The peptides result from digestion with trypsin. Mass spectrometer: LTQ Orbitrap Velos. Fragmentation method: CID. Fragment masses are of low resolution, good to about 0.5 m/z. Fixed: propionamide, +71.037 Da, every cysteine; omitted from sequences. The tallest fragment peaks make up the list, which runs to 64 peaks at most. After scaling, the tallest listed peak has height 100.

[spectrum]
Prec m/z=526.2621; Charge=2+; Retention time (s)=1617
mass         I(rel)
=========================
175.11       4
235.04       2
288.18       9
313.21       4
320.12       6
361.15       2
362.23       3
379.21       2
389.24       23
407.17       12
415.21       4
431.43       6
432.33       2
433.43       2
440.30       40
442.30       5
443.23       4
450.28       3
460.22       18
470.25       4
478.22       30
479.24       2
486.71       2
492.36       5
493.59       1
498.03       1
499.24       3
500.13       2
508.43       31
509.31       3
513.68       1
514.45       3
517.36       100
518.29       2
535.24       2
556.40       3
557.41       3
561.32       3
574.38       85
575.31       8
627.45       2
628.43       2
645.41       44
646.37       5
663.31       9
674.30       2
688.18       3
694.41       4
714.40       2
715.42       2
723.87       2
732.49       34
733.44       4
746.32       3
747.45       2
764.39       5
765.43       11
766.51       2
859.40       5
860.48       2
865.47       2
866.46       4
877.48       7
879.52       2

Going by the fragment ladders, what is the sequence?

The precursor is at m/z 526.2621, its charge is 2+, and its neutral mass is 1050.510 Da.

We read the y series from the C-terminus, starting from water plus a proton (19.018):
y1 175.11: +156.09 = R
y2 288.18: +113.07 = L/I
y3 389.24: +101.06 = T
y5 574.38: +185.14 = a gap that fits A + N, or G + K/Q (order open)
y6 645.41: +71.03 = A
y7 732.49: +87.08 = S
y8 879.52: +147.03 = F
Remaining mass between the last y ion and MH+: 172.00 = a gap that fits A + T, or D + G (order open)

Starting from a proton (1.007), the b series reads from the N-terminus:
b ion 320.12: +319.11 = a gap that fits R + Y (order open)
b ion 407.17: +87.05 = S
b ion 478.22: +71.05 = A
b ion 535.24: +57.02 = G
b ion 663.31: +128.07 = K/Q
b ion 764.39: +101.08 = T
b ion 877.48: +113.09 = L/I
What is left from the last b ion to MH+ less water: 156.03 = R

These steps get as far as [172.00 Da]FSAG(K/Q)TLR, leaving the gaps open. Each L may be isoleucine.

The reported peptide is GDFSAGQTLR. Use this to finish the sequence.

172.00 = GD (calculated 172.048)
The whole peptide comes to 1050.509 Da, against 1050.510 measured.

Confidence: 99%
Peak assignments:
mz,ion
175.11,y1
288.18,y2
320.12,b3
379.21,a4
389.24,y3
407.17,b4
440.30,y8^2
450.28,a5
460.22,b5-18
478.22,b5
479.24,b5 M+1
499.24,y4-18
535.24,b6
556.40,y5-18
557.41,y5-17
574.38,y5
575.31,y5 M+1
645.41,y6
663.31,b7
714.40,y7-18
732.49,y7
733.44,y7 M+1
746.32,b8-18
747.45,b8-18 M+1
764.39,b8
859.40,b9-18
877.48,b9
879.52,y8